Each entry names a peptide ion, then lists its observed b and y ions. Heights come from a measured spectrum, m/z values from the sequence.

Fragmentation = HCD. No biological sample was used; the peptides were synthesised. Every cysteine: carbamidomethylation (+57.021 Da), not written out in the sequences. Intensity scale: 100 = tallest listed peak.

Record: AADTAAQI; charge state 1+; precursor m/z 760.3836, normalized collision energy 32
```
132.102 | 2 "y1"
143.081 | 25 "b2"
258.108 | 40 "b3"
260.160 | 26 "y2"
331.198 | 10 "y3"
359.156 | 83 "b4"
430.193 | 100 "b5"
501.230 | 57 "b6"
629.289 | 20 "b7"
```

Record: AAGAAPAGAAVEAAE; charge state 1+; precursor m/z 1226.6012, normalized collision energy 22
```
342.177 | 4 "b5"
439.230 | 5 "b6"
510.267 | 6 "b7"
567.289 | 9 "b8"
589.283 | 1 "y6"
638.326 | 31 "b9"
660.320 | 2 "y7"
709.363 | 35 "b10"
717.341 | 10 "y8"
808.431 | 62 "b11"
885.431 | 100 "y10"
937.474 | 51 "b12"
956.468 | 20 "y11"
1008.511 | 60 "b13"
1027.505 | 2 "y12"
1079.548 | 56 "b14"
1084.527 | 10 "y13"
```

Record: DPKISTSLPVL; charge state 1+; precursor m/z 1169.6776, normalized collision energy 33
```
213.087 | 16 "b2"
231.170 | 3 "y2"
328.223 | 53 "y3"
341.182 | 72 "b3"
441.307 | 9 "y4"
454.266 | 89 "b4"
541.298 | 47 "b5"
629.387 | 1 "y6"
642.346 | 26 "b6"
716.419 | 2 "y7"
729.378 | 92 "b7"
842.462 | 100 "b8"
939.515 | 3 "b9"
957.598 | 3 "y9"
1038.583 | 7 "b10"
1054.651 | 53 "y10"
```

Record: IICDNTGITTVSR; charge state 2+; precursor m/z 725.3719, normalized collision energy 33
```
175.119 | 11 "y1"
227.175 | 31 "b2"
262.151 | 23 "y2"
361.219 | 13 "y3"
387.206 | 11 "b3"
462.267 | 20 "y4"
502.233 | 3 "b4"
563.315 | 59 "y5"
612.288 | 7 "y11++"
668.830 | 2 "y12++"
676.399 | 13 "y6"
733.420 | 65 "y7"
774.345 | 1 "b7"
834.468 | 31 "y8"
948.511 | 41 "y9"
1063.538 | 48 "y10"
1223.568 | 100 "y11"
1336.653 | 5 "y12"
```

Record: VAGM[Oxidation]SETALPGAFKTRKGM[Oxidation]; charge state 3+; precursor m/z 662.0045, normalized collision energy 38
```
166.053 | 18 "y1"
171.113 | 28 "b2"
228.134 | 38 "b3"
351.170 | 11 "y3"
368.710 | 4 "y6++"
375.170 | 7 "b4"
442.245 | 3 "y7++"
477.763 | 6 "y8++"
506.274 | 8 "y9++"
507.271 | 5 "y4"
554.800 | 100 "y10++"
608.318 | 15 "y5"
611.342 | 15 "y11++"
646.861 | 7 "y12++"
697.385 | 17 "y13++"
736.413 | 10 "y6"
761.906 | 4 "y14++"
763.329 | 2 "b8"
805.422 | 12 "y15++"
883.482 | 12 "y7"
954.519 | 5 "y8"
1011.540 | 11 "y9"
1108.593 | 78 "y10"
1221.677 | 6 "y11"
1292.714 | 3 "y12"
```

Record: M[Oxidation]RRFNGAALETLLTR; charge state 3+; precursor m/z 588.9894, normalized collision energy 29
```
175.119 | 100 "y1"
603.382 | 67 "y5"
688.859 | 33 "b12++"
732.425 | 67 "y6"
```

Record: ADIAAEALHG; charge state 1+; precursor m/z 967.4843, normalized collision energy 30
```
213.098 | 100 "y2"
300.155 | 11 "b3"
326.182 | 37 "y3"
371.193 | 17 "b4"
397.219 | 25 "y4"
442.230 | 25 "b5"
526.262 | 19 "y5"
571.272 | 38 "b6"
597.299 | 17 "y6"
642.309 | 63 "b7"
755.393 | 16 "b8"
892.452 | 18 "b9"
```